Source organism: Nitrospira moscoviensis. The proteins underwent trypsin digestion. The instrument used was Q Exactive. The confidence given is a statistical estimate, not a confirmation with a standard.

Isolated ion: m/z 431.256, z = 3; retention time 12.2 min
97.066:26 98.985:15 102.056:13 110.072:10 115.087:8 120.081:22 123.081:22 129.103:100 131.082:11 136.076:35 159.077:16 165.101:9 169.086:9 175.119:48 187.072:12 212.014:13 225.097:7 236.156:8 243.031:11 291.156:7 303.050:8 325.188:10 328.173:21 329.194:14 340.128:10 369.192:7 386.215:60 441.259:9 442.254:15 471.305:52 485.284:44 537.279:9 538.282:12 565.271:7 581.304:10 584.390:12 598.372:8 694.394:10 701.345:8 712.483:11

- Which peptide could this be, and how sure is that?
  {"LKSHDLLVGPGR": "firm, 98%"}

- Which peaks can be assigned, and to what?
  110.072 (immonium H), 165.101 (y3++), 175.119 (y1+), 291.156 (b5++), 329.194 (y3+), 340.128 (int. SHD), 369.192 (y4-NH3+), 386.215 (y4+), 485.284 (y5+), 581.304 (b5+), 598.372 (y6+), 694.394 (b6+)